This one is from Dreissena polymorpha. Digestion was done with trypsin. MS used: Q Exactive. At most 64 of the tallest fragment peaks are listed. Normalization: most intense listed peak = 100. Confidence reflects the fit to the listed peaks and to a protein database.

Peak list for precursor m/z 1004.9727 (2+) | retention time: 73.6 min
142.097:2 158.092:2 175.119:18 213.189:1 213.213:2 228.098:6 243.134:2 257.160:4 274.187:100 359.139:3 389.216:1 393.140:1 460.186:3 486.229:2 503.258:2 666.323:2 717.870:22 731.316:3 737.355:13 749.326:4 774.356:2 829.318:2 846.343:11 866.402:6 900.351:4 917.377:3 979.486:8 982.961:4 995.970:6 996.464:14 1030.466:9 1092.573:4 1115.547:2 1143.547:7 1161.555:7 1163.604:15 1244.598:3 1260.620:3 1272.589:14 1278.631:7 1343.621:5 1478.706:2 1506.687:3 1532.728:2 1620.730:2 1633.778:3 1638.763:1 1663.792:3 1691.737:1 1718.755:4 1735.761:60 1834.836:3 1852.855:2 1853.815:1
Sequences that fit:
1. [Acetyl]-ANMTDRDAIIEAYNDVR (high)
PTMs: acetylation on the N-terminus; Calculated mass: 2007.9320 Da; Error: -0.6 ppm; Explained intensity: 91%; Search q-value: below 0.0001; Taxon: Dreissena polymorpha; Observed mass: 2007.931 Da; Order taken from the database: A1-N2
Fragment assignments: 158.092 y1-NH3, 175.119 y1, 228.098 b2, 243.134 int. IE, 257.160 y2-NH3, 274.187 y2, 359.139 b3, 389.216 y3, 393.140 int. YND, 460.186 b4, 486.229 y4-NH3, 503.258 y4, 666.323 y5, 717.870 y12(2+), 731.316 b6, 737.355 y6, 829.318 b7-NH3, 846.343 b7, 866.402 y7, 900.351 b8-NH3, 917.377 b8, 979.486 y8, 995.970 precursor-H2O(2+), 996.464 precursor-NH3(2+), 1030.466 b9, 1092.573 y9, 1115.547 a10, 1143.547 b10, 1163.604 y10, 1244.598 a11, 1260.620 y11-H2O, 1272.589 b11, 1278.631 y11, 1343.621 b12, 1506.687 b13, 1532.728 y13-NH3, 1620.730 b14, 1633.778 y14-NH3, 1735.761 b15, 1834.836 b16